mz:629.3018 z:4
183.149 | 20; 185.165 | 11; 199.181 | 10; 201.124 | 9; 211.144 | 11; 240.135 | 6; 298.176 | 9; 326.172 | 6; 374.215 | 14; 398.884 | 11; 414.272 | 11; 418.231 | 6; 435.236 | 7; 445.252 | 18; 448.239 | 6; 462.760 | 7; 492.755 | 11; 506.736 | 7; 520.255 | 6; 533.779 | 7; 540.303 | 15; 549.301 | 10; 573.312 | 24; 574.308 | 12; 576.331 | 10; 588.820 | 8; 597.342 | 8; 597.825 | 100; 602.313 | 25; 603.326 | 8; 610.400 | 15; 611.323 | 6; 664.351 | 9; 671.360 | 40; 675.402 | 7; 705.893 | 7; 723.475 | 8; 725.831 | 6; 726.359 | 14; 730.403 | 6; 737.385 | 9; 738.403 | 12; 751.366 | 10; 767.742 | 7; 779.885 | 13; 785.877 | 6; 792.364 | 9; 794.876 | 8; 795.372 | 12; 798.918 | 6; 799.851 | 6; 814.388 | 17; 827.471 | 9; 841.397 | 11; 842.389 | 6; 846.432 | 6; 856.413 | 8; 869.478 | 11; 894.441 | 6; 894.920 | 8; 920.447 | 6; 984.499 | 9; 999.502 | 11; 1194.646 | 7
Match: PLSIEADDN(deam)GC(cam)FPLDGHVLC(cam)RK
Confidence in the match: very likely
Runners-up: none
Mods: deamidation on N9, carbamidomethylation on C11 and carbamidomethylation on C20; Elemental formula: C107H168N30O36S2; Calculated monoisotopic mass: 2513.1679 Da; Mass error: +4.1 ppm; Cleavages seen: 14 of 21; Protein: Zyxin (ZYX, Q15942); Residues: 543-564; Neutral mass: 2513.178 Da; Order taken from the database: P1-L2, I4-E5, A6-D7, G16-H17, L19-K22
Assigned peaks:
| m/z | ion |
|---|---|
| 183.149 | a2 |
| 201.124 | int(LS) |
| 211.144 | b2 |
| 298.176 | b3 |
| 326.172 | int(PLD) |
| 398.884 | y10(3+) |
| 435.236 | y7(2+) |
| 492.755 | y8(2+) |
| 520.255 | y13(3+) |
| 540.303 | b5 |
| 549.301 | y9(2+) |
| 576.331 | y4 |
| 588.820 | y10-H2O(2+) |
| 597.825 | y10(2+) |
| 671.360 | y11(2+) |
| 675.402 | y5 |
| 726.359 | b7 |
| 751.366 | y12(2+) |
| 779.885 | y13(2+) |
| 841.397 | b8 |
| 869.478 | y7 |
| 894.920 | y15(2+) |
| 984.499 | y8 |
| 1194.646 | y10 |

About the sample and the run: Sample origin: Homo sapiens. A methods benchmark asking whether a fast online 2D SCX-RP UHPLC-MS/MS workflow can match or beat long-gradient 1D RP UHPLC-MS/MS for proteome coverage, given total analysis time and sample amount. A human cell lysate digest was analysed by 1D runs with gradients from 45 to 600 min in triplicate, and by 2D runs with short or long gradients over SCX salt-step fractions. Conditions of this sample: run type: fraction series; material: cell lysate tryptic digest; method: 2D SCX-RP UHPLC-MS/MS, long gradients; fraction: SCX 100 mM salt step. Digestion enzyme: trypsin. Fragmentation mode: HCD.